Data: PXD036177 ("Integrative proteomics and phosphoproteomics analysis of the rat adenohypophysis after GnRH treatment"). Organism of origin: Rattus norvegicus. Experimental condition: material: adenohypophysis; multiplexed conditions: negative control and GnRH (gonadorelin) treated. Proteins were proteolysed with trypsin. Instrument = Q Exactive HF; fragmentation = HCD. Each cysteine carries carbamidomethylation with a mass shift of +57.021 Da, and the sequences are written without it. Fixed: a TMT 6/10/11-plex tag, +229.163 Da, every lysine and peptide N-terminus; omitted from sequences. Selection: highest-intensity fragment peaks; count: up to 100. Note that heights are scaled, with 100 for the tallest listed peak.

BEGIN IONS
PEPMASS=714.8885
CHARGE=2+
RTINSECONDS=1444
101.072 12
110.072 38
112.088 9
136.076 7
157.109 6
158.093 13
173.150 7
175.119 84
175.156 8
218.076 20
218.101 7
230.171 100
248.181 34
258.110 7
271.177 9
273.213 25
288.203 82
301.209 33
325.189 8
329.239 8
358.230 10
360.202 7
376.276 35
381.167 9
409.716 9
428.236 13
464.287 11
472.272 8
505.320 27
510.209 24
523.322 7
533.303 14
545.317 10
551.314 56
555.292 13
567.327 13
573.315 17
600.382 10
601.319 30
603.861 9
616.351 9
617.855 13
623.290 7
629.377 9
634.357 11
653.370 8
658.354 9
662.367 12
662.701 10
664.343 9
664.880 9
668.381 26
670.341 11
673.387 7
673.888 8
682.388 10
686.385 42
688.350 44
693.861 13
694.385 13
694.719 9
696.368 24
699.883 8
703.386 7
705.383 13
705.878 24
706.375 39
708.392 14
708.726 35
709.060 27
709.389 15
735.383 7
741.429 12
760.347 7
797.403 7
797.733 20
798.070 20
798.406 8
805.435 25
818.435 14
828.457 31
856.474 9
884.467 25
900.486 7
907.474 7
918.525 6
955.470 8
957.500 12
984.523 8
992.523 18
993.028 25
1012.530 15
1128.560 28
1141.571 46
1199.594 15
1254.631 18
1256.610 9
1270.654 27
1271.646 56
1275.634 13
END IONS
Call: AGNESPVQELR
Reliability: 99%
Competing matches: -
Theoretical neutral mass: 1427.7571 Da; Precursor error: +3.7 ppm; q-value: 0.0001; Protein match: WD repeat-containing protein 44 (Wdr44, Q9R037); Residues: 36-46; Protein's organism: Rattus norvegicus; Observed mass: 1427.762 Da; Residues the ladder does not order: P6-V7
Matched peaks: 101.072 = immonium Q | 112.088 = immonium R-NH3 | 157.109 = y1-H2O | 158.093 = y1-NH3 | 175.119 = y1 | 230.171 = cleaved tag | 271.177 = y2-NH3 | 273.213 = a1 | 288.203 = y2 | 301.209 = b1 | 325.189 = internal PVQ | 358.230 = b2 | 472.272 = b3 | 601.319 = b4 | 670.341 = b5-H2O | 688.350 = b5 | 705.878 = precursor-H2O++ | 706.375 = precursor-NH3++ | 741.429 = y6 | 828.457 = y7 | 856.474 = a7 | 884.467 = b7 | 957.500 = y8 | 1012.530 = b8 | 1128.560 = y10 | 1141.571 = b9